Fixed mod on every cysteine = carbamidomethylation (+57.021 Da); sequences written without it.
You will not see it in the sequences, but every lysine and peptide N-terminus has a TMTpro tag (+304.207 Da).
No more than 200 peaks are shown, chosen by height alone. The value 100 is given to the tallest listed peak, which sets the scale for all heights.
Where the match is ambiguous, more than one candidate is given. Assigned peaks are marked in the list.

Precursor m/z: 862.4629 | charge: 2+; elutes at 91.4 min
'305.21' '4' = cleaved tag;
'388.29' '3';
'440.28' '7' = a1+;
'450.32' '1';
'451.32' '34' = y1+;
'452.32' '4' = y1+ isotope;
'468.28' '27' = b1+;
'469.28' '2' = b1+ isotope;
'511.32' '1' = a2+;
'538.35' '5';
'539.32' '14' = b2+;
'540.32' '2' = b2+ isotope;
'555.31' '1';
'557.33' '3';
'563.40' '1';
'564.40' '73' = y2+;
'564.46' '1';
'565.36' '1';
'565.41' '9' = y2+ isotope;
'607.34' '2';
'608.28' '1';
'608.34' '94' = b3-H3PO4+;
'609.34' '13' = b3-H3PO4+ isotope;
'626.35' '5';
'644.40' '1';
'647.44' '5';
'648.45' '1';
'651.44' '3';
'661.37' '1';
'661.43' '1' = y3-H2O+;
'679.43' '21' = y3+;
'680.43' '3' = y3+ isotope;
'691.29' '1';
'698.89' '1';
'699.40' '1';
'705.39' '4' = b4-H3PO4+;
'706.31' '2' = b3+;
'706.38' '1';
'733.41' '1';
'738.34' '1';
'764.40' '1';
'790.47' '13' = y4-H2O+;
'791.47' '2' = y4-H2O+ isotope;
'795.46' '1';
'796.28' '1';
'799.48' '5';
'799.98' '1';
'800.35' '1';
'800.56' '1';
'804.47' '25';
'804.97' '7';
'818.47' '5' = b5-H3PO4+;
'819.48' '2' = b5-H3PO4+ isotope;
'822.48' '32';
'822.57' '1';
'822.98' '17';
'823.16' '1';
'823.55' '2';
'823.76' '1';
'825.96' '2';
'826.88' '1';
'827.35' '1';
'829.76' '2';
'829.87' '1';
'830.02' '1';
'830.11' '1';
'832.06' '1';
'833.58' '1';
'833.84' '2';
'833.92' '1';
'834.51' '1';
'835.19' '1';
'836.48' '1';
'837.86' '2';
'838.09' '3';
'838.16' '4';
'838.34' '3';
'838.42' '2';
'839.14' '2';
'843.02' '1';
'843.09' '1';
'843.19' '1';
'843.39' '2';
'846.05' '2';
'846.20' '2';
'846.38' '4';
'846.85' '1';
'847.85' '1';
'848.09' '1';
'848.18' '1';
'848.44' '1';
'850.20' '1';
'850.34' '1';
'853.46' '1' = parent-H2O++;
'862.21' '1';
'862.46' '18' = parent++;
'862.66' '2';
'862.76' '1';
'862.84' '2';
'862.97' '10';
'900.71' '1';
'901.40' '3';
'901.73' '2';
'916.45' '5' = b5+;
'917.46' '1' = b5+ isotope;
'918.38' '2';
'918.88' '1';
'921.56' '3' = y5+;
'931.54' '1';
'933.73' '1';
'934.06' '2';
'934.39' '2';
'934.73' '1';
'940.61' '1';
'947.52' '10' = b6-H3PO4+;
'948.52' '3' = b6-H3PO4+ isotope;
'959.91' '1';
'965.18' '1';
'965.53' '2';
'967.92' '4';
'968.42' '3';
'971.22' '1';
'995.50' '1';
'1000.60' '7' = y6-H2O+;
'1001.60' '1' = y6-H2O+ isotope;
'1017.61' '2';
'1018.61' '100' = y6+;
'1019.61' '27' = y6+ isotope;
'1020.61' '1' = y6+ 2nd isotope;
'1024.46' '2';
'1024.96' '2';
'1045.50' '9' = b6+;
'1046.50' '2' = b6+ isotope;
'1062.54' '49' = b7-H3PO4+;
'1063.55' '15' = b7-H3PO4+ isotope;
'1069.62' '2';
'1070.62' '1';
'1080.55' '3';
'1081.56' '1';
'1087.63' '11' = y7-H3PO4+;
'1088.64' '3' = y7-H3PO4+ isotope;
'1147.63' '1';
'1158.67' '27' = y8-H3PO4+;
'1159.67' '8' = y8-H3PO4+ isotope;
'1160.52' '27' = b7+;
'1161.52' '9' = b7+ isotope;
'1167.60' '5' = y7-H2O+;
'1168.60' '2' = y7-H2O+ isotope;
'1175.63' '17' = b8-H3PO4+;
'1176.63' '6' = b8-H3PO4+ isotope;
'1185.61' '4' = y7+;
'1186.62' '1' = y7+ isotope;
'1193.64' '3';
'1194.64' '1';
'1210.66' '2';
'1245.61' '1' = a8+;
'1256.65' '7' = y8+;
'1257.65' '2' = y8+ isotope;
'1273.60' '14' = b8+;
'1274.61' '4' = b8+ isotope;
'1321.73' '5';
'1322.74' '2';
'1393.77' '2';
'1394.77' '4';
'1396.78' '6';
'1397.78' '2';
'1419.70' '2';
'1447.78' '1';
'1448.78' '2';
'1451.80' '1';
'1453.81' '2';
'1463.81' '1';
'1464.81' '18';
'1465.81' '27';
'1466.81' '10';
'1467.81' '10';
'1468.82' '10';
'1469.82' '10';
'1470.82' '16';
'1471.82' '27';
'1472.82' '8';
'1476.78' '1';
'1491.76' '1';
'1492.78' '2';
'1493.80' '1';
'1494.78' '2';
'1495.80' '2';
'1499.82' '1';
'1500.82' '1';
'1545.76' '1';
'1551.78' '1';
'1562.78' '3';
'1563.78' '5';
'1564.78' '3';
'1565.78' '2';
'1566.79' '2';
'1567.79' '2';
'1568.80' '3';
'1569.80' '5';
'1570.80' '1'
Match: YAS[+79.9663]PIEDIK
P(correct): 99%
Other contenders: none
Elemental formula: C63[13C]14H125N12[15N]4O25P | Calculated mass: 1722.9090 Da | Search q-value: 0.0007 | Protein match: Malaria antigen (PF3D7_1325400, Q8IE65) | Location: 443-451 | Observed mass: 1722.911 Da

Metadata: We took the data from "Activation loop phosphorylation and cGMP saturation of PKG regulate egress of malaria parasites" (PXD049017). Sample origin: Plasmodium falciparum 3D7. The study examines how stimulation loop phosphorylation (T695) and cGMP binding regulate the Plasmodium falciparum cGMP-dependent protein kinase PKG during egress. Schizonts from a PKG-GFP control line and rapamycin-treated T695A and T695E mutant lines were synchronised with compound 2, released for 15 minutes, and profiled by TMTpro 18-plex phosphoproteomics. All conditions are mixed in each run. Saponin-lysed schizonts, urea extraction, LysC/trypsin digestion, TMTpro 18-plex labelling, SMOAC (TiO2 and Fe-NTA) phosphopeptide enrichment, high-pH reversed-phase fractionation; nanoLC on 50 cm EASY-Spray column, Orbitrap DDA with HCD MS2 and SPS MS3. Conditions of this sample: strain: 3D7; material: schizonts; treatment: compound 2 for 2 h then washout for 15 min; extract: phosphopeptides (SMOAC TiO2 and Fe-NTA), high pH reversed-phase fraction; tmt mix: PKG-GFP control, pkg T695A and pkg T695E lines (rapamycin treated), 3 biological x 2 technical replicates; fraction: 4. The proteins had been digested by trypsin. Spectra were recorded on Orbitrap Eclipse using CID fragmentation.